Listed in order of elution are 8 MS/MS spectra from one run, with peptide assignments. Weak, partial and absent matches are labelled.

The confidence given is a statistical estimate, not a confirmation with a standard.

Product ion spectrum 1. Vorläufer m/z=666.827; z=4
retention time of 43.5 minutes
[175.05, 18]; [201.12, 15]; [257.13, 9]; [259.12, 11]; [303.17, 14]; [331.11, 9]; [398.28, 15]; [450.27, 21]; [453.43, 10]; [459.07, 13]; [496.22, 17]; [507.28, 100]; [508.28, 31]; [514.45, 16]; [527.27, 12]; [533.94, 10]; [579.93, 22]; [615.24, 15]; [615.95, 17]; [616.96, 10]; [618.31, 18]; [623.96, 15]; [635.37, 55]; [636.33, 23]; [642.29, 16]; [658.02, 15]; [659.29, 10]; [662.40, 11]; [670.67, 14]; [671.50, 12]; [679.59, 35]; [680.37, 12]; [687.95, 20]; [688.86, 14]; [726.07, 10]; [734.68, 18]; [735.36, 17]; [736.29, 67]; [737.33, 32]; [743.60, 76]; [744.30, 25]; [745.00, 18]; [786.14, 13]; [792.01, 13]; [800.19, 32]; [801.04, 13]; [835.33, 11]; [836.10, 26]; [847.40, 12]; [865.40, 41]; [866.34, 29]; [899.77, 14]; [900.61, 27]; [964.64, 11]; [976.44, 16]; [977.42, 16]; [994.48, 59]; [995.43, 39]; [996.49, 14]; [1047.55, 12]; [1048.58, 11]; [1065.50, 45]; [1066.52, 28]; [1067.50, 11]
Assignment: RLQEDKEQMAQQLAEETQGFQR via the M+1 peak
Posterior probability: 85%
Alternatives: none in contention
Calculated mass: 2662.2769 Da
What each peak is:
507.28	y4
743.60	b12^2
736.29	y6
994.48	y8
635.37	y5
1065.50	y9
865.40	y7
995.43	y8 isotope
679.59	b11^2
800.19	b13^2
737.33	y6 isotope
508.28	y4 isotope
866.34	y7 isotope
1066.52	y9 isotope
636.33	y5 isotope
579.93	b9^2
450.27	y3
175.05	y1
618.31	y5-NH3
977.42	y8-NH3
642.29	b5
514.45	b8^2
976.44	y8-H2O
398.28	b3
303.17	y2
527.27	b4
847.40	y7-H2O
964.64	b16^2
835.33	b14^2
662.40	prec-H2O^4

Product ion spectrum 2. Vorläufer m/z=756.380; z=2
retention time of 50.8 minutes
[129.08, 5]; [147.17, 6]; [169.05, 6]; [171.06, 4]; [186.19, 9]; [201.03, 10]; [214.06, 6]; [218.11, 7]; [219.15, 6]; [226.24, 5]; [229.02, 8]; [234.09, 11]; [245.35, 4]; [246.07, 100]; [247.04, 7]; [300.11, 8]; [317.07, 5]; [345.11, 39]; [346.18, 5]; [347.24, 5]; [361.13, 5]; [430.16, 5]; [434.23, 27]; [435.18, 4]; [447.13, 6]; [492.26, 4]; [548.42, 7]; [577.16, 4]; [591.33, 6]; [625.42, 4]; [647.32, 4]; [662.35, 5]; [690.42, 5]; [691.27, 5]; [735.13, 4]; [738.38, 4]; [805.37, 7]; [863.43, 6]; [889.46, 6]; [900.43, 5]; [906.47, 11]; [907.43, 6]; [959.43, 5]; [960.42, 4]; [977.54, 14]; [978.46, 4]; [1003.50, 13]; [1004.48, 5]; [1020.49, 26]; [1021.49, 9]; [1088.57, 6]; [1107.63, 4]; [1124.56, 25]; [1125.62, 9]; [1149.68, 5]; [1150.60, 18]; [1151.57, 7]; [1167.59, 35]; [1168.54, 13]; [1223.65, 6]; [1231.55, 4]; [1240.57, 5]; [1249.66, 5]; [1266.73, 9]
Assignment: MNVFNTDVR[+0.9840]SLSK
Posterior probability: 90%
Alternatives: none in contention
Calculated mass: 1510.7450 Da
What each peak is:
246.07	b2
345.11	b3
1167.59	y10
434.23	y4
1020.49	y9
1150.60	y10-NH3
1168.54	y10 isotope
1003.50	y9-NH3
906.47	y8
234.09	y2
1266.73	y11
1021.49	y9 isotope
229.02	b2-NH3
1151.57	y10-NH3 isotope
218.11	a2
591.33	y5
889.46	y8-NH3
147.17	y1
907.43	y8 isotope
1004.48	y9-NH3 isotope
1249.66	y11-NH3
129.08	y1-H2O
317.07	a3
690.42	y6
347.24	y3
435.18	y4 isotope
492.26	b4

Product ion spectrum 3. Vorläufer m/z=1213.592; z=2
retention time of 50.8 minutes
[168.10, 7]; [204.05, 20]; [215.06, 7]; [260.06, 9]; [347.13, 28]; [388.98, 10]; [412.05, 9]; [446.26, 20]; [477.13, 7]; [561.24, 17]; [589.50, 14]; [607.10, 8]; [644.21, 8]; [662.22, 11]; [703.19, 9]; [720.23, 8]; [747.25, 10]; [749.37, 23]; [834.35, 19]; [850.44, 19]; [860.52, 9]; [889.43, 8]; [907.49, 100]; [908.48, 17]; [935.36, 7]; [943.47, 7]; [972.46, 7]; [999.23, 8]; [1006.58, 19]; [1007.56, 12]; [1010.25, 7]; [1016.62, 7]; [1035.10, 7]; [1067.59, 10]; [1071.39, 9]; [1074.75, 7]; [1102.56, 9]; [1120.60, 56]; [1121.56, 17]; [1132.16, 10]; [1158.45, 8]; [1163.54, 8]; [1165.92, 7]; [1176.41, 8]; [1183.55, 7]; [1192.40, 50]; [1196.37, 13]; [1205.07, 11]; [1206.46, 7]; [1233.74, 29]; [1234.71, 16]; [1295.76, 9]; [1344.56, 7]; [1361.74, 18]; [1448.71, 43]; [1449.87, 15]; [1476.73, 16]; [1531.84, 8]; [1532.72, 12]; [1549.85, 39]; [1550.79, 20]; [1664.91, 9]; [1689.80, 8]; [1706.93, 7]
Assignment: ITGDDSMR[+0.9840]TSQLNVGTSTDVSLK
Posterior probability: 90%
Alternatives: none in contention
Calculated mass: 2425.1642 Da
What each peak is:
907.49	y9
1120.60	y11
1448.71	y14
1549.85	y15
1233.74	y12
347.13	y3
749.37	y7
446.26	y4
1550.79	y15 isotope
1006.58	y10
850.44	y8
1361.74	y13
908.48	y9 isotope
561.24	y5 or a6
1121.56	y11 isotope
1234.71	y12 isotope
1449.87	y14 isotope
1532.72	y15-NH3
1007.56	y10 isotope
1102.56	y11-H2O
720.23	b7
889.43	y9-H2O
1176.41	b11-NH3
1531.84	y15-H2O
1689.80	y16-NH3
1706.93	y16
215.06	b2

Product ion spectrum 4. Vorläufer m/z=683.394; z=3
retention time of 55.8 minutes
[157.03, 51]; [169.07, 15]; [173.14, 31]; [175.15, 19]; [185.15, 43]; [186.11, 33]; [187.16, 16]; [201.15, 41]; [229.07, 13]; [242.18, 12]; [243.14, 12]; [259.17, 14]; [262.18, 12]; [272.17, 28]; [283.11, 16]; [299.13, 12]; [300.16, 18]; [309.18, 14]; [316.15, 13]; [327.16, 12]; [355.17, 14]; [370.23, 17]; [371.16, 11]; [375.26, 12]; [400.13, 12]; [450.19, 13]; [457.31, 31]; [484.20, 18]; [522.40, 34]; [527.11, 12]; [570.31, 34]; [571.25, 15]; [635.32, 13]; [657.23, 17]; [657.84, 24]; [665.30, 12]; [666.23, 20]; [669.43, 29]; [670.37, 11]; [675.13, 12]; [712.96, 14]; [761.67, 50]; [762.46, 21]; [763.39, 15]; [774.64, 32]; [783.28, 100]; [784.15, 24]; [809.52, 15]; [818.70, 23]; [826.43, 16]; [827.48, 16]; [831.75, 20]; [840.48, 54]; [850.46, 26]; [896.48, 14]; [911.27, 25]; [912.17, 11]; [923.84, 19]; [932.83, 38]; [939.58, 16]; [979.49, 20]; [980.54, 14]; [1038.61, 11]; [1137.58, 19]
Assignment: ALGQNPTQAEVLR[+0.9840]VLGKPR
Posterior probability: 90%
Alternatives: none in contention
Calculated mass: 2047.1538 Da
What each peak is:
783.28	y14^2
840.48	y15^2
157.03	y1-H2O or a2
185.15	b2
932.83	y17^2
570.31	y5
522.40	y14^3
457.31	y4
669.43	y6
272.17	y2
175.15	y1
484.20	b5
370.23	b4
939.58	y8
826.43	y7
809.52	y7-NH3
571.25	y5 isotope
400.13	y3
665.30	b7-NH3
242.18	b3
1038.61	y9
670.37	y6 isotope

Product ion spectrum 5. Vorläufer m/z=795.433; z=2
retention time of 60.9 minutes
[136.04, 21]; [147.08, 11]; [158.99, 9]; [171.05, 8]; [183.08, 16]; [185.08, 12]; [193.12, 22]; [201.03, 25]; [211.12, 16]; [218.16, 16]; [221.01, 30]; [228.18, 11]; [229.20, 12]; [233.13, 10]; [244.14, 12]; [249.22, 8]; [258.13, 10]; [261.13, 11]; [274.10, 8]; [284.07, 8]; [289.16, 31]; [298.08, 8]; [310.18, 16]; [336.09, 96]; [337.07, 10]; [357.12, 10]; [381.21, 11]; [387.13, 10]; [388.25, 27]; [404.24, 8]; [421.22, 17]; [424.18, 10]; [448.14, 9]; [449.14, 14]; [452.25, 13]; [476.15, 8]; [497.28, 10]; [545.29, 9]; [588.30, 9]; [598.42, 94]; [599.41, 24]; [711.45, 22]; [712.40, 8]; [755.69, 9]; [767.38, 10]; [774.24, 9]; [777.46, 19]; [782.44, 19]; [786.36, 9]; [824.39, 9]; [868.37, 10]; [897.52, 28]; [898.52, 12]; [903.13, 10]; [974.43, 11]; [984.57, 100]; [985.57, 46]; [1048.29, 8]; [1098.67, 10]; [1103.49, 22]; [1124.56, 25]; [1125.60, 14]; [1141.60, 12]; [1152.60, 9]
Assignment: GYDLR[+0.9840]SDAIPIVAAK
Posterior probability: 90%
Alternatives: none in contention
Calculated mass: 1588.8461 Da
What each peak is:
984.57	y10
336.09	b3
598.42	y6
985.57	y10 isotope
289.16	y3
221.01	b2
897.52	y9
388.25	y4
1124.56	y11-NH3
599.41	y6 isotope
711.45	y7
193.12	a2
136.04	imm Y
782.44	y8
421.22	a4
218.16	y2
1125.60	y11-NH3 isotope
449.14	b4
1141.60	y11
898.52	y9 isotope
147.08	y1
974.43	b9-H2O
786.36	prec-H2O^2
588.30	b5-H2O
712.40	y7 isotope

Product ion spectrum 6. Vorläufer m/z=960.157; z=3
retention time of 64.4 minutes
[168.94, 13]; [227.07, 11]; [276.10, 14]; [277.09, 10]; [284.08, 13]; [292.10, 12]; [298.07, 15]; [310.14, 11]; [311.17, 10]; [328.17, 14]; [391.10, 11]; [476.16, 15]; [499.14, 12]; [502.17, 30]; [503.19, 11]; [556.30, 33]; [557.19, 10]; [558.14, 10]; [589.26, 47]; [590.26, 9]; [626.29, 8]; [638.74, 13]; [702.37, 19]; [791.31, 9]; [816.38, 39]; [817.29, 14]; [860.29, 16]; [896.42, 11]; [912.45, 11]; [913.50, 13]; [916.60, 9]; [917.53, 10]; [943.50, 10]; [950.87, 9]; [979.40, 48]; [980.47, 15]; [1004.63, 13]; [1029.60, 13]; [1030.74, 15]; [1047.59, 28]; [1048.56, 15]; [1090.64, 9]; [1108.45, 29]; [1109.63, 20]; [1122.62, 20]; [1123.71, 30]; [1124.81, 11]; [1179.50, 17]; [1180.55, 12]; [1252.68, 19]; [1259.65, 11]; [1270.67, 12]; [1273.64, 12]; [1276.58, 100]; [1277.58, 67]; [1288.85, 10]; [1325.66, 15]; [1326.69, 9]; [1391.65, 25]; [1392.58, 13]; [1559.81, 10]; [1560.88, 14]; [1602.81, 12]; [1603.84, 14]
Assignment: YKPSSLR[+0.9840]TLPETLDPAEYNISPETR
Posterior probability: 90%
Alternatives: none in contention
Calculated mass: 2877.4396 Da
What each peak is:
1276.58	y11
1277.58	y11 isotope
979.40	y8
589.26	y5
816.38	y7
502.17	y4
1108.45	y9
1047.59	b9
1391.65	y12
1109.63	y9 isotope
702.37	y6
1179.50	y10
980.47	y8 isotope
1048.56	b9 isotope
476.16	b4
276.10	y2
817.29	y7 isotope
1603.84	b14 isotope
638.74	y11^2
1392.58	y12 isotope
1029.60	b9-H2O
292.10	b2
1273.64	b11
1180.55	y10 isotope
1602.81	b14
503.19	y4 isotope
590.26	y5 isotope
916.60	y16^2
950.87	b17^2

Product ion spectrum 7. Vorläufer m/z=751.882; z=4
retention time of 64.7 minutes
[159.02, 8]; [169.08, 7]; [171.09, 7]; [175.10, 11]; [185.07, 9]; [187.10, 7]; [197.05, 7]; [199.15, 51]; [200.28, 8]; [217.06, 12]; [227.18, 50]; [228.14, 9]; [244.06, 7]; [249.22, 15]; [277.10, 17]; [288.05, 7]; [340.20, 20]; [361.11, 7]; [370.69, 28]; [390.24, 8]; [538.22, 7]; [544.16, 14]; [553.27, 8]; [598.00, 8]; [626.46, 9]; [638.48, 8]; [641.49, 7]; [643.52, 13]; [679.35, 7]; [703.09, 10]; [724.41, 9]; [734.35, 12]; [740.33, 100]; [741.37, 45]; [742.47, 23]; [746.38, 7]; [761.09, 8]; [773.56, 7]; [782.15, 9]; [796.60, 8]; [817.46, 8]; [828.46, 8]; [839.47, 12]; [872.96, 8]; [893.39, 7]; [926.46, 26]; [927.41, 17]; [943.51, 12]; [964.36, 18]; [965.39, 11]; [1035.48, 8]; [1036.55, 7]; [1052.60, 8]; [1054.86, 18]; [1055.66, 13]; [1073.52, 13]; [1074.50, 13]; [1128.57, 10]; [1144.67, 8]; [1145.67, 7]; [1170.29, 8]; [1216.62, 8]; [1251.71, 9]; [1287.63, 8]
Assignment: IILYYTEPGSHVSQEAAAFSVPVMTHR via the M+1 peak
Posterior probability: 80%
Alternatives: none in contention
What each peak is:
740.33	y6
199.15	a2
227.18	b2
741.37	y6 isotope
370.69	y6^2
926.46	y8
340.20	b3
1054.86	y20^2
964.36	y26^3
927.41	y8 isotope
544.16	y4
1073.52	y9
839.47	y7
175.10	y1
1144.67	y10
1287.63	b24-NH3^2 or b24-H2O^2
1145.67	y10 isotope

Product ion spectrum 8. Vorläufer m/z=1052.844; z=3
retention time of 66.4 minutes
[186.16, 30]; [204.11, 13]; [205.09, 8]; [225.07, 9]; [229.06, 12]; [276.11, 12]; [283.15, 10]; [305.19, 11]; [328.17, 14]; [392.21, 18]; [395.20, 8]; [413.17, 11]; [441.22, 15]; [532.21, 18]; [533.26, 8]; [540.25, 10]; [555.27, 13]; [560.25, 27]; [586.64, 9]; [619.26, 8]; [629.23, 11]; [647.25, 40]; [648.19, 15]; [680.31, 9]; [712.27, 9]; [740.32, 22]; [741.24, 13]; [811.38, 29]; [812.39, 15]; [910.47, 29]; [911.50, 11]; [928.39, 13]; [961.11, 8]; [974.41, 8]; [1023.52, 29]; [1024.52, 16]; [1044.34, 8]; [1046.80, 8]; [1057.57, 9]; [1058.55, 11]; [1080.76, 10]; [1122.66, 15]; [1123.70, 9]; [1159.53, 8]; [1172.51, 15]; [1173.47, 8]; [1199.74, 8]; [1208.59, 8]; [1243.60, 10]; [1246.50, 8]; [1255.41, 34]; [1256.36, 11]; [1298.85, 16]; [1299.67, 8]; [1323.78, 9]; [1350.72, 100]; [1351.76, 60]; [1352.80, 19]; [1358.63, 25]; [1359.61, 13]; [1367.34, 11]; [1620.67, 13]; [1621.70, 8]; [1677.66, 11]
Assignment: FGAFHSPALEDADFDGKPMVLVAGQYSTGK via the M+1 peak
Posterior probability: 90%
Alternatives: none in contention
Calculated mass: 3154.5070 Da
What each peak is:
1350.72	y13
1351.76	y13 isotope
647.25	b6
1255.41	y24^2
186.16	y2-H2O
1023.52	y10
811.38	y8
910.47	y9
560.25	b5
1358.63	b13
740.32	y7
392.21	y4
532.21	a5
1024.52	y10 isotope
1298.85	y25^2
812.39	y8 isotope
648.19	b6 isotope
1172.51	b11
1122.66	y11
1359.61	b13 isotope
1620.67	b15
741.24	y7 isotope
928.39	b9
204.11	y2
555.27	y5
276.11	b3
305.19	y3
1677.66	b16
1367.34	y26^2
911.50	y9 isotope
629.23	b6-H2O
1243.60	b12
1057.57	b10
1208.59	b23^2
395.20	a4
1173.47	b11 isotope
1199.74	b23-H2O^2
1621.70	b15 isotope
961.11	y27^3
619.26	a6
1046.80	prec-H2O^3
205.09	b2

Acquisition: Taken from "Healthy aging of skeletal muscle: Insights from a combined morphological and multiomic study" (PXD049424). The origin of the sample is Homo sapiens. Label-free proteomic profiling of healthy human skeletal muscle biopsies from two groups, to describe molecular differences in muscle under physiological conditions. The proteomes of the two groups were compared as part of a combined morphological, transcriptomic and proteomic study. Cryosections lysed in SDS buffer with sonication, reduced (TCEP), alkylated (IAA), S-Trap trypsin digestion; nano-LC C18 120 min gradient, DIA acquisition on Orbitrap with iRT standards; MaxQuant library-based LFQ. The sample: material: skeletal muscle biopsy; clinical group: healthy (no neuromuscular disorder); extract: whole tissue protein lysate, tryptic digest. Peptides were produced with trypsin as the protease. Measured on Orbitrap Fusion Lumos (HCD). Fragments were measured at unit resolution, so match them within 0.5 m/z.